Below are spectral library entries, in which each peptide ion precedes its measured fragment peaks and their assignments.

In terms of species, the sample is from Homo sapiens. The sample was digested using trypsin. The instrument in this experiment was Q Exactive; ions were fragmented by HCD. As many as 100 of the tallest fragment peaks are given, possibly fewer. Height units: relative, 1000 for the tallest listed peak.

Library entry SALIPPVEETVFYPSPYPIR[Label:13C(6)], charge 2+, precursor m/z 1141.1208
    101.072/13
    103.022/11
    105.446/19
    105.495/19
    105.503/37
    105.551/22
    105.558/24
    110.072/23
    120.082/39 "imm. F"
    124.999/12
    126.056/22
    131.082/15 "a2"
    134.994/28
    136.076/16 "imm. Y"
    138.056/36
    143.119/13
    147.114/15
    159.077/102 "b2"
    159.090/15
    162.190/10
    169.133/12 "internal PV-CO"
    180.389/12
    181.140/24 "y1"
    184.152/13
    184.534/10
    195.115/16 "internal PP"
    196.247/11
    197.129/19 "internal PV"
    198.564/12
    199.181/24
    204.087/15
    210.896/11
    221.803/11
    227.141/68
    233.166/19
    240.794/12
    244.167/42 "a3"
    249.466/14
    251.152/12
    261.132/12
    272.161/417 "b3"
    294.183/40 "internal PPV"
    318.191/23
    357.179/15
    357.252/28 "a4"
    369.215/17
    374.251/18 "y3-NH3"
    378.122/15
    385.244/31 "b4"
    391.277/23 "y3"
    423.226/49 "internal PPVE"
    455.210/15
    473.247/20
    552.271/56 "internal PPVEE"
    565.120/11
    620.314/50
    651.396/14 "y5"
    653.314/24 "internal PPVEET"
    734.367/20
    752.383/46
    835.480/124 "y7"
    899.450/16
    900.471/22 "y15^2"
    926.985/13
    940.478/33 "y16-NH3^2"
    948.999/552 "y16^2"
    949.501/1000 "y16^2+i"
    998.552/59 "y8"
    999.539/44
    1062.507/20
    1145.615/56 "y9"
    1146.596/38
    1244.675/23 "y10"
    1345.713/38 "y11"
    1474.738/30
    1603.791/26 "y13"
    1703.839/16
    1799.883/43
    1800.950/62
    1801.910/18
    1896.995/171 "y16"
    1897.992/301 "y16+i"
    1899.880/16
Reliability: 99%

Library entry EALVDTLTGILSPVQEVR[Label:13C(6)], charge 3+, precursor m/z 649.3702
    102.055/49 "a1"
    120.081/106
    136.076/63
    136.888/41
    143.118/97
    157.098/67
    169.134/138 "internal PV-CO"
    173.093/145 "a2"
    173.130/68 "internal LS-CO"
    176.397/43
    181.139/129 "y1"
    183.076/87 "b2-H2O"
    185.166/54
    197.128/77 "internal PV"
    199.180/58
    201.087/261 "b2"
    201.124/83 "internal LS"
    268.167/52
    280.209/192 "y2"
    290.530/51
    296.161/124 "b3-H2O"
    314.170/131 "b3"
    316.151/55 "internal VDT"
    331.606/52
    347.105/44
    367.219/329 "y6^2"
    395.228/73 "b4-H2O"
    409.251/62 "y3"
    410.733/160 "y7^2"
    469.761/52
    500.659/51
    537.312/281 "y4"
    553.292/50
    593.296/70
    611.306/96 "b6-H2O"
    633.403/58
    636.378/104 "y5"
    733.433/1000 "y6"
    820.463/962 "y7"
    882.455/118 "b9-H2O"
    900.470/106 "b9"
    933.550/577 "y8"
    1103.639/147 "y10"
    1204.694/96 "y11"
    1646.052/59
Reliability: 99%

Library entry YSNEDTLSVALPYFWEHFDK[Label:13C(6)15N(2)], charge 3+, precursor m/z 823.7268
    102.056/36 "imm. E"
    110.072/47 "imm. H"
    115.087/37
    119.050/57
    120.081/125 "imm. F"
    136.076/1000 "imm. Y"
    137.104/30
    137.117/40 "y1-H2O"
    141.848/31
    143.082/54
    155.128/62 "y1"
    157.134/46
    159.092/38 "imm. W"
    159.113/52 "internal SV-CO"
    178.086/73
    187.108/58 "internal SV"
    201.124/46 "internal LS"
    202.084/52 "internal SN"
    216.099/49 "internal NE-CO"
    217.082/47 "internal DT"
    223.108/249 "a2"
    226.083/35 "internal NE-H2O"
    233.129/231 "internal PY-CO"
    242.151/121
    244.094/92 "internal NE"
    251.103/132 "b2"
    258.145/170 "internal SVA"
    261.125/153 "internal PY"
    270.155/67 "y2"
    282.182/34 "internal ALP"
    284.161/37
    285.135/54 "internal HF"
    312.155/30
    328.113/35 "internal EDT-H2O"
    331.125/38 "internal SNE"
    346.123/29 "internal EDT"
    347.134/29 "b3-H2O"
    355.235/106
    359.119/48 "internal NED"
    365.146/36 "b3"
    371.228/41 "internal LSVA"
    399.190/41
    400.162/35 "internal HFD"
    408.193/64 "internal PYF"
    417.227/74 "y3"
    426.276/64
    442.157/51
    446.153/45 "internal SNED"
    446.690/66
    453.188/49 "internal WEH"
    460.169/38 "internal NEDT"
    494.188/46 "b4"
    496.225/86
    498.257/34
    509.239/35
    529.194/38
    536.269/31 "y4-H2O"
    554.283/254 "y4"
    587.300/32
    590.274/29 "y8^2"
    638.799/258 "y9^2"
    643.261/33
    665.313/35 "y5-H2O"
    683.323/123 "y5"
    695.331/46 "y10^2"
    710.262/30 "b6"
    723.314/70 "internal PYFWE"
    747.321/32
    832.368/33
    860.373/107 "internal PYFWEH"
    862.363/43
    869.406/163 "y6"
    874.352/49
    892.370/103 "b8-H2O"
    910.391/55 "b8"
    928.536/55
    929.517/35
    973.423/33
    974.426/44
    1007.439/93
    1009.439/29 "b9"
    1016.474/220 "y7"
    1062.466/30 "b10-H2O"
    1063.471/35 "b10-NH3"
    1080.483/32 "b10"
    1122.465/77
    1179.541/121 "y8"
    1221.607/38
    1258.581/50 "y9-H2O"
    1275.574/29
    1276.592/888 "y9"
    1389.687/97 "y10"
    1390.679/98 "y10+i"
    1391.649/39
    1460.713/136 "y11"
    1462.741/62
    1559.747/35
    1560.749/38
    1646.810/64 "y13"
    1647.771/48
Reliability: 99%